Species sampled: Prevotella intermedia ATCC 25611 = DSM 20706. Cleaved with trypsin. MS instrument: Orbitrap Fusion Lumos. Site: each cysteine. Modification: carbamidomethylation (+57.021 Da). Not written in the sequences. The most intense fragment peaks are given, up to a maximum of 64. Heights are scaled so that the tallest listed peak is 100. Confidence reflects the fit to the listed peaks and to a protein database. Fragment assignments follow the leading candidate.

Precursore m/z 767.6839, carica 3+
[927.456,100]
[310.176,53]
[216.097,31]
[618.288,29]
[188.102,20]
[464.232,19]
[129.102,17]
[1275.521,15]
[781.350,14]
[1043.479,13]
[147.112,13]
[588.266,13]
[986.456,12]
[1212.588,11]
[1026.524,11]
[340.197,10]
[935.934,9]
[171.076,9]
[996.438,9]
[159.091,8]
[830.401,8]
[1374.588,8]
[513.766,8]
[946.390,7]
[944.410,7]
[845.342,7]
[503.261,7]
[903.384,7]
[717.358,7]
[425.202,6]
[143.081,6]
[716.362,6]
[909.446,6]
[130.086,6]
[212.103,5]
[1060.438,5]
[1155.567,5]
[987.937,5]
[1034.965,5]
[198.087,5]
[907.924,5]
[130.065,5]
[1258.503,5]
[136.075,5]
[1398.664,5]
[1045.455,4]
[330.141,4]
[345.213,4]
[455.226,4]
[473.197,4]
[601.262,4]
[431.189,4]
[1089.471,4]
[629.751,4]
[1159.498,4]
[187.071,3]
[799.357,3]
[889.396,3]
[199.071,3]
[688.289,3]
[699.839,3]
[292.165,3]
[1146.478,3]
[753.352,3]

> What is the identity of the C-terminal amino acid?
Lysine (K)

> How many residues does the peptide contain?
20 residues long.

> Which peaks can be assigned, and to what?
147.112 [y1+]; 310.176 [y2+]; 425.202 [y3+]; 588.266 [y4+]; 716.362 [y5+]; 830.401 [y6+]; 927.456 [y7+]; 464.232 [y7++]; 1026.524 [y8+]; 513.766 [y8++]; 1155.567 [y9+]; 1212.588 [y10+]; 1398.664 [y11+]; 699.839 [y11++]; 935.934 [y16++]; 986.456 [y17++]; 1043.479 [y18++]; 216.097 [b2+]; 330.141 [b3+]; 431.189 [b4+]; 903.384 [b9+]; 1146.478 [b11+]; 1275.521 [b12+]; 1374.588 [b13+]; 996.438 [b18++]; 129.102 [y1-H2O+]; 130.086 [y1-NH3+]; 292.165 [y2-H2O+]; 909.446 [y7-H2O+]; 455.226 [y7-H2O++]; 1034.965 [y18-NH3++]; 198.087 [b2-H2O+]; 199.071 [b2-NH3+]; 1258.503 [b12-NH3+]; 629.751 [b12-NH3++]; 188.102 [a2+]; 187.071 [internal-GE]; 212.103 [internal-PN]; 340.197 [internal-PNK]; 503.261 [internal-PNKY]; 618.288 [internal-PNKYD]; 781.350 [internal-PNKYDY]; 136.075 [Imm-Y]; 159.091 [Imm-W]

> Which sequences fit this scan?
NTNTGGKN(+0.98)DWGEVPNKYDYK, probability 90%